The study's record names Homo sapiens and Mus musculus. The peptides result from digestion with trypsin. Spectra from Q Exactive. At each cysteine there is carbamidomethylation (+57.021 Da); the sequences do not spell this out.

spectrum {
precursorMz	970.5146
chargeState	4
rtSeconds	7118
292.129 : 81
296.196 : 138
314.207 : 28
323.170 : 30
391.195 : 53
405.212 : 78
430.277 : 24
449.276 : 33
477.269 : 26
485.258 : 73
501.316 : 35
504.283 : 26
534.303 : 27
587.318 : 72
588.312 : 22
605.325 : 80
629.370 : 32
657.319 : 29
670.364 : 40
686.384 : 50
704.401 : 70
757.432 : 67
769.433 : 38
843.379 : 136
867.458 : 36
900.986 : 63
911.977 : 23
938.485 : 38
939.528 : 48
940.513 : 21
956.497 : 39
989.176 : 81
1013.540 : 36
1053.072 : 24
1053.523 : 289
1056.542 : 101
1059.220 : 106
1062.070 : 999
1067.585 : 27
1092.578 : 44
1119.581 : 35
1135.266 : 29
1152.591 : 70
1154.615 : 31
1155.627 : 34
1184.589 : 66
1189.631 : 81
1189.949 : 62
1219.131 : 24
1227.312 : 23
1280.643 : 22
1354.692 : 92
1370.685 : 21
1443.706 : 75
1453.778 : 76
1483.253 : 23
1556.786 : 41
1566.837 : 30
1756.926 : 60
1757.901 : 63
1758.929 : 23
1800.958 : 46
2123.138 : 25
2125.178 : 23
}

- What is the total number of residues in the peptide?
  It contains 37 residues.

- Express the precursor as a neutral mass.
  By the relation M = (m/z − 1.00728) × 4, M is 3878.029 Da.

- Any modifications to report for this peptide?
  Nope.

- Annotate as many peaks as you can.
  430.277 = y4; 501.316 = y5; 629.370 = y6; 757.432 = y7; 485.258 = y9^2; 1056.542 = y10; 1184.589 = y11; 1354.692 = y13; 1453.778 = y14; 1566.837 = y15; 1800.958 = y17; 900.986 = y17^2; 1013.540 = y19^2; 2123.138 = y20; 1062.070 = y20^2; 1119.581 = y21^2; 1219.131 = y24^2; 1370.685 = y27^2; 1483.253 = y29^2; 989.176 = y29^3; 1059.220 = y31^3; 314.207 = b3; 477.269 = b4; 605.325 = b5; 704.401 = b6; 1756.926 = b17; 1280.643 = y12-NH3; 956.497 = y18-NH3^2; 1053.072 = y20-H2O^2; 296.196 = b3-H2O; 587.318 = b5-H2O; 588.312 = b5-NH3; 686.384 = b6-H2O; 449.276 = a4; 292.129 = int YQ; 323.170 = int PPQ; 391.195 = int YQV; 405.212 = int IYQ; 504.283 = int IYQV; 670.364 = int PPQPHI

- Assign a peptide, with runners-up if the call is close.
  VTIYQVPLPKDSTGAADPPQPHIVGIQSPDQQAALAR
Confidence: very high
Next best: n/a

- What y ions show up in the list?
  y4, y5, y6, y7, y9, y10, y11, y13, y14, y15, y17, y19, y20, y21, y24, y27, y29 and y31.

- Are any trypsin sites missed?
  1 skipped, after K10.